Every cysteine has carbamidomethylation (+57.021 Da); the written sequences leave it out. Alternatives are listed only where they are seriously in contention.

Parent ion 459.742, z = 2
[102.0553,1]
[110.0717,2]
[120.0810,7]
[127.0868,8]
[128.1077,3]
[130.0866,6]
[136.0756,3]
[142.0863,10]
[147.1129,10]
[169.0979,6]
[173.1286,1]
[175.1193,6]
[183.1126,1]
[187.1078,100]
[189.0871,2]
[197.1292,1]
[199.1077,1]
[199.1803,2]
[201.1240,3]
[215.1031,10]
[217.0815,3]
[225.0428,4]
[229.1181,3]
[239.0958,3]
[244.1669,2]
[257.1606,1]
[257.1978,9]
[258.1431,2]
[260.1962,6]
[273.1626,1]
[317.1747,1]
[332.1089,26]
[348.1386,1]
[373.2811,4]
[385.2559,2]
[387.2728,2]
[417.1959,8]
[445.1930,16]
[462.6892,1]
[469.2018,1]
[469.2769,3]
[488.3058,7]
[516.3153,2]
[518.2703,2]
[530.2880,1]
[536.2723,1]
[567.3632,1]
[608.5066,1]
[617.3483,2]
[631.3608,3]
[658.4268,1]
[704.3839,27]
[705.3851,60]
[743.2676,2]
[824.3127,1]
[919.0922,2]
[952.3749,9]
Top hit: DVSEDLIK [near certain, 99%]
Monoisotopic mass: 917.4706 Da | Intensity explained: 56% | Cleavages seen: 6 of 7 | Taxon: Drosophila melanogaster | Precursor neutral mass: 917.469 Da | Order not shown by the fragments: D1-V2
Peak identities:
[102.0553,1] imm E
[110.0717,2] ?
[120.0810,7] ?
[127.0868,8] ?
[128.1077,3] ?
[130.0866,6] y1-NH3
[136.0756,3] ?
[142.0863,10] ?
[147.1129,10] y1
[169.0979,6] ?
[173.1286,1] ?
[175.1193,6] ?
[183.1126,1] ?
[187.1078,100] a2
[189.0871,2] int. SE-CO
[197.1292,1] ?
[199.1077,1] ?
[199.1803,2] ?
[201.1240,3] int. DL-CO
[215.1031,10] b2
[217.0815,3] int. SE
[225.0428,4] ?
[229.1181,3] int. DL
[239.0958,3] ?
[244.1669,2] ?
[257.1606,1] ?
[257.1978,9] ?
[258.1431,2] ?
[260.1962,6] y2
[273.1626,1] ?
[317.1747,1] ?
[332.1089,26] int. SED
[348.1386,1] ?
[373.2811,4] y3
[385.2559,2] ?
[387.2728,2] ?
[417.1959,8] ?
[445.1930,16] int. SEDL
[462.6892,1] ?
[469.2018,1] ?
[469.2769,3] ?
[488.3058,7] y4
[516.3153,2] ?
[518.2703,2] ?
[530.2880,1] ?
[536.2723,1] ?
[567.3632,1] ?
[608.5066,1] ?
[617.3483,2] y5
[631.3608,3] ?
[658.4268,1] ?
[704.3839,27] y6
[705.3851,60] ?
[743.2676,2] ?
[824.3127,1] ?
[919.0922,2] ?
[952.3749,9] ?

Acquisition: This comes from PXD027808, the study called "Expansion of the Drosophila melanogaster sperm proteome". The sample analysed here came from Drosophila melanogaster. Sperm in LDS buffer with reducing agent, 1D SDS-PAGE, in-gel trypsin digestion; nano C18 EASY-spray column, 120 min acetonitrile gradient; Q Exactive, data-dependent Top 20 MS/MS. Sample details: strain: w1118; material: sperm from seminal vesicles; time: 7 days old; medium: cornmeal medium. Enzyme: trypsin. Instrument | Q Exactive.